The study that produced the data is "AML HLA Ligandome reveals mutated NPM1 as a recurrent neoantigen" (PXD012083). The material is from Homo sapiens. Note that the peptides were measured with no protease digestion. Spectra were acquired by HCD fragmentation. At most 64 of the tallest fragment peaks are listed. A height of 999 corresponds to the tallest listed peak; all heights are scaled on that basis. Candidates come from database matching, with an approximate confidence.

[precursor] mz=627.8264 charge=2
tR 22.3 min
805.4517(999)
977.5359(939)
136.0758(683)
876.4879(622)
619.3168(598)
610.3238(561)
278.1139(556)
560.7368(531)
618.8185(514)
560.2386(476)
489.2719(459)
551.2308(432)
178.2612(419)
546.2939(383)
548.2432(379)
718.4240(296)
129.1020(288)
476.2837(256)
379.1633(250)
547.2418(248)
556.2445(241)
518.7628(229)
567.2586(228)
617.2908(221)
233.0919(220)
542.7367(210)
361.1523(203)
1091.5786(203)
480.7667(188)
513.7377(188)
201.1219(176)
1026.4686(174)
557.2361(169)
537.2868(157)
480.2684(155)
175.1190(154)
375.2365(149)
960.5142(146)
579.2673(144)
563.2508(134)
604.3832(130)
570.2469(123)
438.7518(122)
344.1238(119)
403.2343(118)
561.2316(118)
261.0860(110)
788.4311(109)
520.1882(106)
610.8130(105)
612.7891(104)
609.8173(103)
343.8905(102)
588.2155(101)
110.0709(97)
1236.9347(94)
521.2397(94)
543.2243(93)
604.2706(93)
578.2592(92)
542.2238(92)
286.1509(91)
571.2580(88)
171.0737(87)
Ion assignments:
375.2365 y3 +RLS
476.2837 y4 +T
604.3832 y5 +K
718.4240 y6 +N
805.4517 y7 +S
403.2343 y7^2+
876.4879 y8 +A
438.7518 y8^2+
977.5359 y9 +T
489.2719 y9^2+
1091.5786 y10 +N
546.2939 y10^2+
278.1139 b2 +YN
379.1633 b3 +T
518.7628 b9^2+
201.1219 y2-H2O
788.4311 y7-NH3
960.5142 y9-NH3
480.2684 y9-H2O^2+
480.7667 y9-NH3^2+
537.2868 y10-H2O^2+
261.0860 b2-NH3
361.1523 b3-H2O
618.8185 precursor-H2O^2+
619.3168 precursor-NH3^2+
136.0758 imm. Y
Sequences that fit:
1. YNTASNKTRLS (secure, 99%)
Formula: C52H87N17O19; Precursor mass error: +1.5 ppm; Explained intensity: 54%; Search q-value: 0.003; Protein match: Large ribosomal subunit protein eL34 (RPL34, P49207); Position in protein: 13-23; Precursor neutral mass: 1253.638 Da; Residues whose order the peaks leave open: L10-S11